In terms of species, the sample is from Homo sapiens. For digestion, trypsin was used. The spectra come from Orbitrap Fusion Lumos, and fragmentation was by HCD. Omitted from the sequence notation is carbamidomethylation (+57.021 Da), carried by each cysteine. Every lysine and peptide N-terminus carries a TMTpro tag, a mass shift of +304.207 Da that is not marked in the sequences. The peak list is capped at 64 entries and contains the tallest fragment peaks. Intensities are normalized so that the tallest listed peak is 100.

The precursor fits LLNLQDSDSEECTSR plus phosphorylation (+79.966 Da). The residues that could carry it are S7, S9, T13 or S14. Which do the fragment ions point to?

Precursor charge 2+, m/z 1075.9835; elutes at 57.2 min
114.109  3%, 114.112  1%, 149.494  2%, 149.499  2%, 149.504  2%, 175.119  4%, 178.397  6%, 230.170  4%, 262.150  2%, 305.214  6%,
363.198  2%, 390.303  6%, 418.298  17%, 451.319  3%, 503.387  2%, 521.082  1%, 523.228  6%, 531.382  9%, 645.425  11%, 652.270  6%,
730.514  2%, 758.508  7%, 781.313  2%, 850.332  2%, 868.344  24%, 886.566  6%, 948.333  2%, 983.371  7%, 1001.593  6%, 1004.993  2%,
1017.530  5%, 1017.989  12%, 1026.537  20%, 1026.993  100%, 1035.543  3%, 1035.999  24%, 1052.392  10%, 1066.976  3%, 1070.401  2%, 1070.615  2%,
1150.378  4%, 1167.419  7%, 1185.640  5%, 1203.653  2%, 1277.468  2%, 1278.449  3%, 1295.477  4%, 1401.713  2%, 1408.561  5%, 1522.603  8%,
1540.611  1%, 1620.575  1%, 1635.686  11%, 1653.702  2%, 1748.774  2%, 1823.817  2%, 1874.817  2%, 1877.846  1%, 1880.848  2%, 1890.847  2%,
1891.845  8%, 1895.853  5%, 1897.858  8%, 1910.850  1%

It is S7, and not S9, that fits y7 at 868.344 and y8 at 983.371. y4 at 523.228, y7 at 868.344 and y8 at 983.371 can be explained by S7 but not by T13. Looking at y4 at 523.228, y7 at 868.344 and y8 at 983.371, the match is with S7, not with S14. It is on S7, making the peptide LLNLQDS(ph)DSEECTSR.

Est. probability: 99%
Fragment ions: y1 +R (175.119), y2 +S (262.150), y3 +T (363.198), y4 +C (523.228), y5 +E (652.270), y6 +E (781.313), y7 +S (868.344), y8 +D (983.371), y9 +S(ph) (1150.378), y13 (1620.575), b1 +L (418.298), b2 +L (531.382), b3 +N (645.425), b4 +L (758.508), b5 +Q (886.566), b6 +D (1001.593), y7-18 (850.332), y9-98 (1052.392), y10-98 (1167.419), y11-98 (1295.477), y12-98 (1408.561), y13-98 (1522.603), y14-98 (1635.686), b7-98 (1070.615), b8-98 (1185.640), b10-98 (1401.713), a1 (390.303), a2 (503.387), a4 (730.514), precursor-98^2 (1026.993), precursor-18^2 (1066.976), cleaved tag (305.214)